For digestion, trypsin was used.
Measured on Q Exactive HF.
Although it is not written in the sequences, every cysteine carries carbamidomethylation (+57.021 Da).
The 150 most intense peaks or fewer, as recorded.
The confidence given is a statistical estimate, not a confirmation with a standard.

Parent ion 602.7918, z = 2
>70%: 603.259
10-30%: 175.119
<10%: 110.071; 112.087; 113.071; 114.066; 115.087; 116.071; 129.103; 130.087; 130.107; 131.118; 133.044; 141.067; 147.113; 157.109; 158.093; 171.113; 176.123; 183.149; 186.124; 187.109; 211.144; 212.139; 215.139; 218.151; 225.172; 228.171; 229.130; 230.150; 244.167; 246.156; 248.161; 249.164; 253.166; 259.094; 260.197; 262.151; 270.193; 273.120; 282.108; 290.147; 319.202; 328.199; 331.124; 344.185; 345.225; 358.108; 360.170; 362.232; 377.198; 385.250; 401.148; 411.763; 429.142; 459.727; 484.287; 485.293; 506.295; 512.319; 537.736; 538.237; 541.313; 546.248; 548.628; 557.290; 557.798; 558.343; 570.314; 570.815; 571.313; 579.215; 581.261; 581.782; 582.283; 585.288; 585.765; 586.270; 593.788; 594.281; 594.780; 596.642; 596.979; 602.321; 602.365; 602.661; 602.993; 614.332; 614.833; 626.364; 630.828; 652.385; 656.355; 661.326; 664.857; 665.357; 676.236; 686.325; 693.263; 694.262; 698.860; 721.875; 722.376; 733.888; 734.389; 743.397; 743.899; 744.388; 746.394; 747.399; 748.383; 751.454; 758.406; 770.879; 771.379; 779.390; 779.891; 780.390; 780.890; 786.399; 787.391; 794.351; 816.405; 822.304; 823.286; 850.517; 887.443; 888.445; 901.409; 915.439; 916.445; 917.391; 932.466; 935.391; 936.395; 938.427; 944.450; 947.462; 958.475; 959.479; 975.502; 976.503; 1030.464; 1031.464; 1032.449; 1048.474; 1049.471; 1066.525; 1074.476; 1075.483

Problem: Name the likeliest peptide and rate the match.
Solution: LRLENCEDR (almost certain, 99%)

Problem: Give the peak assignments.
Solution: immonium R-NH3 (112.087) | immonium C(cam) (133.044) | y1-H2O (157.109) | y1-NH3 (158.093) | y1 (175.119) | y1 M+1 (176.123) | b2-NH3 (253.166) | b2 (270.193) | y2-NH3 (273.120) | y2 (290.147) | b4 (512.319) | y8-NH3++ (537.736) | y8-NH3++ M+1 (538.237) | y8++ (546.248) | y4 (579.215) | p-H2O++ (593.788) | p-NH3++ (594.281) | p-NH3++ M+1 (594.780) | b5 (626.364) | y5-NH3 (676.236) | y5 (693.263) | y5 M+1 (694.262) | b6 (786.399) | y6 (822.304) | a7 (887.443) | a7 M+1 (888.445) | b7 (915.439) | b7 M+1 (916.445) | y7 (935.391) | y7 M+1 (936.395) | b8 (1030.464) | b8 M+1 (1031.464) | y8-NH3 (1074.476) | y8-NH3 M+1 (1075.483)

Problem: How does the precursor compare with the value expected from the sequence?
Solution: Using the theoretical m/z of 602.7906, one obtains an error of +2.0 ppm.